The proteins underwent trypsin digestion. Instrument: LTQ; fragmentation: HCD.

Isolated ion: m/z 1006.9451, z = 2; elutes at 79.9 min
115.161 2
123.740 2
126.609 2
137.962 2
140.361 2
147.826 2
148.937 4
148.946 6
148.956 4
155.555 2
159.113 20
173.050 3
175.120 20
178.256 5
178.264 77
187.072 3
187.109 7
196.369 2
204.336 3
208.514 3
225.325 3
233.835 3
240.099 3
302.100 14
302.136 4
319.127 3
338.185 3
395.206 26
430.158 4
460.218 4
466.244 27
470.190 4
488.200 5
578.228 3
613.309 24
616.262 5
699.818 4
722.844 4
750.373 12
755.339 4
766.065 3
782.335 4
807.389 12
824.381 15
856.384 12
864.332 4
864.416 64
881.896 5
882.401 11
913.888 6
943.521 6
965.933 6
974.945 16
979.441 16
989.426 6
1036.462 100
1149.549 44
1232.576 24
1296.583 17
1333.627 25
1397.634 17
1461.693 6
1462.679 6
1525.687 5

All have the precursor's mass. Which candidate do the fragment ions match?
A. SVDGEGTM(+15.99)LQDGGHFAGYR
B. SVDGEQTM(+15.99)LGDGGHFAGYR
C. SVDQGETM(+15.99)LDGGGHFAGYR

Which one? B, SVDGEQTM(+15.99)LGDGGHFAGYR.

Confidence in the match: very high
Assigned peaks: 159.113 -> a2 | 175.120 -> y1 | 187.072 -> internal-GE | 187.109 -> b2 | 302.100 -> internal-DGE | 302.136 -> b3 | 338.185 -> y2 | 395.206 -> y3 | 430.158 -> internal-DGEQ | 466.244 -> y4 | 470.190 -> b5-H2O | 488.200 -> b5 | 613.309 -> y5 | 616.262 -> b6 | 750.373 -> y6 | 807.389 -> y7 | 824.381 -> y16-CH4SO++ | 856.384 -> y16++ | 864.416 -> y8 | 881.896 -> y17-CH4SO++ | 882.401 -> y17-CH4SO++ M+1 | 913.888 -> y17++ | 974.945 -> p-CH4SO++ | 979.441 -> y9 | 1036.462 -> y10 | 1149.549 -> y11 | 1296.583 -> y12 | 1333.627 -> y13-CH4SO | 1397.634 -> y13 | 1461.693 -> y14-CH4SO | 1525.687 -> y14